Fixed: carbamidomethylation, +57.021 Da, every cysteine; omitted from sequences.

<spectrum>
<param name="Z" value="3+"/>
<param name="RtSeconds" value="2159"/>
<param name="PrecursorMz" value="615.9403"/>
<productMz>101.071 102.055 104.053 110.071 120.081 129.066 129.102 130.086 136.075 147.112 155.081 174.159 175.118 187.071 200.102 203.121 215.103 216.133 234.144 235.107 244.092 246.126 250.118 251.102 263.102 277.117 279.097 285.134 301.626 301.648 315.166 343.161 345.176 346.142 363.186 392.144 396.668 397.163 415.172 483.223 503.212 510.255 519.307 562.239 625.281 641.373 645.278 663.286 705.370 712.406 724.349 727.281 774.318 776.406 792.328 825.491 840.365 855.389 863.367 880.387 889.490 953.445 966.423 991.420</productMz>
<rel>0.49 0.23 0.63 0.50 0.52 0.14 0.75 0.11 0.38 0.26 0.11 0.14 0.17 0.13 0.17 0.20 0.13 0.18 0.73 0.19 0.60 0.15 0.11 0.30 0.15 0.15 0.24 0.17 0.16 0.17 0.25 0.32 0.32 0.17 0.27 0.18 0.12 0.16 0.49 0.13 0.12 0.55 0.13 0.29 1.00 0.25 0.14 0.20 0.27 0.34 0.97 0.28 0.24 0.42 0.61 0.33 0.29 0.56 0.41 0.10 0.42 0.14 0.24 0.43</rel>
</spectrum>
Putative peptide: NYHFTEAQMVDFESK
ID confidence: 99%
Modified residues: none; Calculated monoisotopic mass: 1844.8039 Da; Observed mass: 1844.799 Da
Peak assignments: 147.112 = y1; 234.144 = y2; 363.186 = y3; 510.255 = y4; 625.281 = y5; 724.349 = y6; 855.389 = y7; 415.172 = b3; 562.239 = b4; 663.286 = b5; 792.328 = b6; 396.668 = b6^2+; 863.367 = b7; 991.420 = b8; 129.102 = y1-H2O; 130.086 = y1-NH3; 216.133 = y2-H2O; 345.176 = y3-H2O; 966.423 = y8-NH3; 483.223 = y8-H2O^2+; 397.163 = b3-H2O; 645.278 = b5-H2O; 774.318 = b6-H2O; 250.118 = a2; 200.102 = internal AQ; 215.103 = internal VD; 235.107 = internal DF-CO; 263.102 = internal DF; 277.117 = internal FE; 285.134 = internal HF; 346.142 = internal MVD; 392.144 = internal DFE; 101.071 = immonium Q; 102.055 = immonium E; 104.053 = immonium M; 110.071 = immonium H; 120.081 = immonium F; 136.075 = immonium Y

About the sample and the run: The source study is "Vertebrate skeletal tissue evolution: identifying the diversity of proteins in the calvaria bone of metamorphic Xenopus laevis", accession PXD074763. Species: Xenopus laevis. Sample details: material: calvaria bone (frontoparietal); time: stage NF60 (metamorphic tadpole). Cleaved with trypsin. The instrument in this experiment was Q Exactive HF-X; ions were fragmented by HCD.